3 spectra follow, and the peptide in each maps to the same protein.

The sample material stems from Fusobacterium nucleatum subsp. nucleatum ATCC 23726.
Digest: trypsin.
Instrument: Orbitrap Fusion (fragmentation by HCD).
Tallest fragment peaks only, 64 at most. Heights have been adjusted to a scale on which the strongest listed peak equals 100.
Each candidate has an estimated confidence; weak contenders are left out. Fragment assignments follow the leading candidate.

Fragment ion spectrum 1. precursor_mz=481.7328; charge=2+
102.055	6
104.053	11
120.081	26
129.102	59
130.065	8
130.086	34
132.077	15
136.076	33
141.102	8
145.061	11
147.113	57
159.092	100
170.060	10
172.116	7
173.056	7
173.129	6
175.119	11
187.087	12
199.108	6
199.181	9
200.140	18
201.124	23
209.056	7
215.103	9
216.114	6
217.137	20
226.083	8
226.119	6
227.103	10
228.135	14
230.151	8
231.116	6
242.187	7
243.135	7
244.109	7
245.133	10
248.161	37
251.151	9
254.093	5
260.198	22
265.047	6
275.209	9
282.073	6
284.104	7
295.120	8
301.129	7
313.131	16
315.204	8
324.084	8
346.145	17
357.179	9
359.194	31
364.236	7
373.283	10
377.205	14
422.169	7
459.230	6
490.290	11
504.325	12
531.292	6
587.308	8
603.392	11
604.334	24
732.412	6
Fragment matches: 102.055 Imm-E | 129.102 y1-H2O | 130.086 y1-NH3 | 145.061 a2 | 147.113 y1 | 159.092 Imm-W | 173.056 b2 | 230.151 y2-H2O | 248.161 y2 | 357.179 internal NIE | 359.194 y3-H2O | 377.205 y3 | 490.290 y4 | 587.308 y5-NH3 | 604.334 y5
Proposed sequence: DGWNIETK (confidence 0.99)

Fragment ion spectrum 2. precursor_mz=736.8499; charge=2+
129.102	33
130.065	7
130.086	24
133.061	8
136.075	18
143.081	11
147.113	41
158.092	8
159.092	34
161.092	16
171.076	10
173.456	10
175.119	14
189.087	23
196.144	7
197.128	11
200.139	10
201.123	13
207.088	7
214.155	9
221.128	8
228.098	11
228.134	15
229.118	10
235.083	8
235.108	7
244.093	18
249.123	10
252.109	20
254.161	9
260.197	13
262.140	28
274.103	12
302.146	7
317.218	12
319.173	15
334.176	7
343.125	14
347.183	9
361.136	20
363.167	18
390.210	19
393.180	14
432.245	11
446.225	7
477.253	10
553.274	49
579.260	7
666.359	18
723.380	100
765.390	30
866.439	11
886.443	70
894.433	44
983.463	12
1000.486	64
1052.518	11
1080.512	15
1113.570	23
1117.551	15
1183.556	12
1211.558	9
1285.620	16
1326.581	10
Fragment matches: 129.102 y1-H2O | 130.086 y1-NH3 | 147.113 y1 | 159.092 Imm-W | 254.161 b2 | 262.140 y2 | 393.180 y3 | 579.260 y4 | 765.390 b7 | 866.439 a8 | 894.433 b8 | 1052.518 a9 | 1080.512 b9 | 1183.556 a10 | 1211.558 b10 | 1326.581 b11
Proposed sequence: RPPGLEDEWMDK (confidence 0.99)

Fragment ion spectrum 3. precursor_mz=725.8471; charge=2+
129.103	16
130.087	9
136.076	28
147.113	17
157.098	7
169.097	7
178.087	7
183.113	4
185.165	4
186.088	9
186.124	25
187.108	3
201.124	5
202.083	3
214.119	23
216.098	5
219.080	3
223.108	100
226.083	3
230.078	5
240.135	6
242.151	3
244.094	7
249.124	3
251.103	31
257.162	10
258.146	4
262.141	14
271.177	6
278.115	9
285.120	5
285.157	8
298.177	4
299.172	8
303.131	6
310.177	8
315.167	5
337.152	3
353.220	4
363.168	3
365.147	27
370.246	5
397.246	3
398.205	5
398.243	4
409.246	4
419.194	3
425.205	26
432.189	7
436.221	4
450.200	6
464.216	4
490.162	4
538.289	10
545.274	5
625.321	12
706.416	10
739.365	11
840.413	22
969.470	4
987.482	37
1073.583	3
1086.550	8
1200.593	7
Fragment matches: 129.103 y1-H2O | 130.087 y1-NH3 | 136.076 Imm-Y | 147.113 y1 | 183.113 internal SL-H2O | 201.124 internal SL | 202.083 internal NS | 216.098 internal TN | 223.108 a2 | 249.124 internal FT | 251.103 b2 | 262.141 y2 | 278.115 internal YN | 285.120 internal TNS-H2O | 303.131 internal TNS | 315.167 internal NSL | 337.152 a3 | 363.168 internal FTN | 365.147 b3 | 425.205 y3 | 436.221 a4 | 450.200 internal FTNS | 464.216 b4 | 538.289 y4 | 625.321 y5 | 739.365 y6 | 840.413 y7 | 969.470 y8-H2O | 987.482 y8 | 1086.550 y9 | 1200.593 y10
Proposed sequence: SYNVFTNSLYDK (confidence 0.99)
Likely also present: VGGALVDMNEIQTHPTVVYK, 3+, precursor 724.38. Ions: 157.098 b2 | 214.119 b3 | 285.157 b4 | 310.177 y2 | 398.243 b5 | 409.246 y3 | 706.416 y6

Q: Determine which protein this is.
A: Uncharacterized protein (HMPREF0397_0701, D5RBW6).

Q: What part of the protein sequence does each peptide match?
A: SYNVFTNSLYDK (583-594), DGWNIETK (646-653), RPPGLEDEWMDK (748-759).

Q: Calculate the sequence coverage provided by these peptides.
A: A total of 32 of 772 residues (4%).